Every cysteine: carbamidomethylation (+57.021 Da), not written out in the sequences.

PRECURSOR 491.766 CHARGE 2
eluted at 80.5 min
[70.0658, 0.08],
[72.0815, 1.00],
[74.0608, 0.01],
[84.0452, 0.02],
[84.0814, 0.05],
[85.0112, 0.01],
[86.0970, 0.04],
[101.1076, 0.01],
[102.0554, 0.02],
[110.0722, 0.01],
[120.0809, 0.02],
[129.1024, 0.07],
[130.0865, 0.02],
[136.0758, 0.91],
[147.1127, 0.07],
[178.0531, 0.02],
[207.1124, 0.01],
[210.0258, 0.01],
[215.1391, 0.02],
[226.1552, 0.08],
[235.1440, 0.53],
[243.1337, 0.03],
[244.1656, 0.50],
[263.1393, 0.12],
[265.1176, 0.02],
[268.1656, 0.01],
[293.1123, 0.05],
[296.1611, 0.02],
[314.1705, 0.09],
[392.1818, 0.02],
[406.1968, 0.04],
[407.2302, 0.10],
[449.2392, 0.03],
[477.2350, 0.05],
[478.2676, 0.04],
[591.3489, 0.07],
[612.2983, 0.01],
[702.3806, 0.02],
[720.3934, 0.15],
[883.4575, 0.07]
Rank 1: VYELAYPK
Est. probability: 99%
Modified residues: none
Intensity explained: 97%
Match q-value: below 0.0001
Protein: Uncharacterized protein (LtaPh_3026500, A0A640KMQ3)
Location: 245-252
Species: Leishmania tarentolae
Neutral mass: 981.517 Da
Order not shown by the fragments: none
Marked peaks:
| m/z | ion |
|---|---|
| 147.1127 | y1 +K |
| 244.1656 | y2 +P |
| 407.2302 | y3 +Y |
| 478.2676 | y4 +A |
| 591.3489 | y5 +L |
| 720.3934 | y6 +E |
| 883.4575 | y7 +Y |
| 263.1393 | b2 +VY |
| 392.1818 | b3 +E |
| 129.1024 | y1-H2O |
| 130.0865 | y1-NH3 |
| 226.1552 | y2-H2O |
| 702.3806 | y6-H2O |
| 235.1440 | a2 |
| 215.1391 | EL-CO internal |
| 243.1337 | EL internal |
| 265.1176 | YE-CO internal |
| 293.1123 | YE internal |
| 296.1611 | ELA-H2O internal |
| 314.1705 | ELA internal |
| 406.1968 | YEL internal |
| 477.2350 | YELA internal |
| 70.0658 | P immonium |
| 72.0815 | V immonium |
| 84.0452 | E-H2O immonium |
| 84.0814 | K-NH3 immonium |
| 86.0970 | L/I immonium |
| 101.1076 | K immonium |
| 102.0554 | E immonium |
| 136.0758 | Y immonium |

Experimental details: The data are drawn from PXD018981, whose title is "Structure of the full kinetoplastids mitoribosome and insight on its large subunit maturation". Organisms in this study: Leishmania tarentolae and Trypanosoma cruzi cruzi. Proteins were cut into peptides with trypsin. Instrument of acquisition: Q Exactive.